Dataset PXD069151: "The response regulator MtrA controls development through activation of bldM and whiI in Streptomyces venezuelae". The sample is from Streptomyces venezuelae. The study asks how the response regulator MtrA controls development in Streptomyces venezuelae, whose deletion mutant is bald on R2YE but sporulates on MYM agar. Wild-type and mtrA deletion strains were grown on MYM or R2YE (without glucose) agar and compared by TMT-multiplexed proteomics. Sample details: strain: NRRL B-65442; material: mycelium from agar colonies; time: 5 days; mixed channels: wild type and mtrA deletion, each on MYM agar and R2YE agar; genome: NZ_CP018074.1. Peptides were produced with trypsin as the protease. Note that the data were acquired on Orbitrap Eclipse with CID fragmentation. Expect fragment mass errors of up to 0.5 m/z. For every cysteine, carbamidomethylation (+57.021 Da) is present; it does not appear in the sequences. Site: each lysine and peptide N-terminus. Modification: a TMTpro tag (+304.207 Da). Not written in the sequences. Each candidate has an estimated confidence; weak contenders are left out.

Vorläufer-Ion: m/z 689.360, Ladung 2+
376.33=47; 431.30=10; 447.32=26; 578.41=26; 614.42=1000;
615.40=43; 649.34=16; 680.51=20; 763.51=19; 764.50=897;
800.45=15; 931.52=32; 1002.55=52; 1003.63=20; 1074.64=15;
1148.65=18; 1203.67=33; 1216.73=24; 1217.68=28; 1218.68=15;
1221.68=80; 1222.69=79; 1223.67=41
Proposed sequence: AAMADPAAAER
Reliability: 98%
Molecular formula: C51[13C]7H97N15[15N]2O19S
Share of listed intensity explained: 86%
Bond coverage: 7 of 10
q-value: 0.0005
Source protein: Cys-tRNA(Pro)/Cys-tRNA(Cys) deacylase (ybaK, A0A5P2AYA3)
Observed mass: 1376.705 Da
Residues whose order the peaks leave open: A4-D5, P6-A8
Peak annotations: 376.33 [b1], 447.32 [b2], 578.41 [b3], 614.42 [y6], 615.40 [y6 M+1], 764.50 [b5], 800.45 [y8], 931.52 [y9], 1002.55 [y10], 1003.63 [b8], 1074.64 [b9], 1203.67 [b10]